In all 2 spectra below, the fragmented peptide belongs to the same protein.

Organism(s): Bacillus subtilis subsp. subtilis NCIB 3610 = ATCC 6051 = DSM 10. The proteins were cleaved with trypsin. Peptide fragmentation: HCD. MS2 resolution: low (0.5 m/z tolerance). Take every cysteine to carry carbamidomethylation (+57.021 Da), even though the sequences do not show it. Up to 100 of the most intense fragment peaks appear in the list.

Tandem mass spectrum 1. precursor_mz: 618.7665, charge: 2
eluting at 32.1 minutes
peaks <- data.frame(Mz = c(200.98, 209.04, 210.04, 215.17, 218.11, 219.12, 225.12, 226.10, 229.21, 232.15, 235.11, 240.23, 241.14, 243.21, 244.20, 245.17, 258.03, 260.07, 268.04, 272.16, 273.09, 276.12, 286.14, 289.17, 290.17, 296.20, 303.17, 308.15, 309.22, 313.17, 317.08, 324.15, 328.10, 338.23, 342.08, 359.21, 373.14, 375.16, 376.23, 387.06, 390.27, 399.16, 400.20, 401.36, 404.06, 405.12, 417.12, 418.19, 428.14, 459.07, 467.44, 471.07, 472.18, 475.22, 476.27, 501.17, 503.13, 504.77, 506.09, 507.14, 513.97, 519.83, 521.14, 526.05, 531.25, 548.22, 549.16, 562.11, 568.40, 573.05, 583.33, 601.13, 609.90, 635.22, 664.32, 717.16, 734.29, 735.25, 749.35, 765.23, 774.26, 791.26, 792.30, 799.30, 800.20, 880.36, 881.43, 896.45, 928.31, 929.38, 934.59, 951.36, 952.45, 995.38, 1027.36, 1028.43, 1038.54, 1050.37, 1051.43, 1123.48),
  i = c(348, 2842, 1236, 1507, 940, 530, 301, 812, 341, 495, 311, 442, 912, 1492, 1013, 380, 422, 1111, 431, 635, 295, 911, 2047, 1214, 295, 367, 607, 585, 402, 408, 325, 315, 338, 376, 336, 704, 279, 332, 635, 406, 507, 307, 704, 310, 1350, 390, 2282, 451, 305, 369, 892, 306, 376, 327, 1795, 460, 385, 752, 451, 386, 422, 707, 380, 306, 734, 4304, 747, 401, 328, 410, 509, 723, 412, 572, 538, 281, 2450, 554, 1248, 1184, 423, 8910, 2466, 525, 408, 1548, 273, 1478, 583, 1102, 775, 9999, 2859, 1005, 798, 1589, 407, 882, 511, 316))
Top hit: DAVCGWMQNR
Chance of being right: 99%
Marked peaks:
289.17	y(2)
417.12	y(3)
548.22	y(4)
734.29	y(5)
791.26	y(6)
951.36	y(7)
476.27	y(7) 2+
1050.37	y(8)
286.14	b(3)
503.13	b(5)
399.16	y(3)-H2O
400.20	y(3)-NH3
774.26	y(6)-NH3
268.04	b(3)-H2O
428.14	b(4)-H2O
258.03	a(3)
549.16	y(4) iso1
735.25	y(5) iso1
792.30	y(6) iso1
952.45	y(7) iso1
1051.43	y(8) iso1

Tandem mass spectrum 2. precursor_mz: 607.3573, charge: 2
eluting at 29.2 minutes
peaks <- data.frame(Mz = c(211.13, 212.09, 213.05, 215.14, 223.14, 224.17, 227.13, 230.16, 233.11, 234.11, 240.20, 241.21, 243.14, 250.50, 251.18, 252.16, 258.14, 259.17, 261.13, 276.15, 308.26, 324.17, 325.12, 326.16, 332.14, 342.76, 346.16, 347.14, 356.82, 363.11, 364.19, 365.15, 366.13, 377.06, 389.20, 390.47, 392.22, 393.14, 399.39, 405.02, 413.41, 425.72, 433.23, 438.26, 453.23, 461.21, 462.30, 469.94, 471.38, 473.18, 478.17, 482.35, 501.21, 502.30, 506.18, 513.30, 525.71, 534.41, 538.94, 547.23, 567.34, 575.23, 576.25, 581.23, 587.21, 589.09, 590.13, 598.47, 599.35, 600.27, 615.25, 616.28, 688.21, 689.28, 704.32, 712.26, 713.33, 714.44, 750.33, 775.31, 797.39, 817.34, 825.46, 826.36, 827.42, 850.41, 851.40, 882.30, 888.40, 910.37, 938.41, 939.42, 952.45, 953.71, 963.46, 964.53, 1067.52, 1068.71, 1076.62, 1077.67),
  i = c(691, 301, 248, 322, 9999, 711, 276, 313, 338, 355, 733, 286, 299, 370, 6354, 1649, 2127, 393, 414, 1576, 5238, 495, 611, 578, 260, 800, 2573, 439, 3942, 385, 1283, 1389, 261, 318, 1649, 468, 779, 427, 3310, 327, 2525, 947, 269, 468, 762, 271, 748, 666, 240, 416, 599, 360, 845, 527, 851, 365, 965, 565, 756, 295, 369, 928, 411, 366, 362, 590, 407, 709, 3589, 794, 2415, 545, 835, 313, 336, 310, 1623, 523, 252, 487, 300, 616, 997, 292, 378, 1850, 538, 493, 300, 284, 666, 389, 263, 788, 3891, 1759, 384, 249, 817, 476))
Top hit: HILHNPLLEK
Chance of being right: 99%
Marked peaks:
276.15	y(2)
389.20	y(3)
502.30	y(4)
599.35	y(5)
713.33	y(6)
850.41	y(7)
425.72	y(7) 2+
963.46	y(8)
1076.62	y(9)
251.18	b(2)
364.19	b(3)
501.21	b(4)
615.25	b(5)
308.26	b(5) 2+
712.26	b(6)
356.82	b(6) 2+
825.46	b(7)
413.41	b(7) 2+
1067.52	b(9)
258.14	y(2)-H2O
233.11	b(2)-H2O
346.16	b(3)-H2O
223.14	a(2)
600.27	y(5) iso1
616.28	b(5) iso1
714.44	y(6) iso1
826.36	b(7) iso1
851.40	y(7) iso1
964.53	y(8) iso1
1068.71	b(9) iso1
1077.67	y(9) iso1

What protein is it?
Cystathionine beta-lyase PatB (patB, Q08432).

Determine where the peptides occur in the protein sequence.
DAVCGWMQNR (69-78), HILHNPLLEK (132-141).

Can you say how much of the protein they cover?
Coverage: 20 of 387 residues, 5%.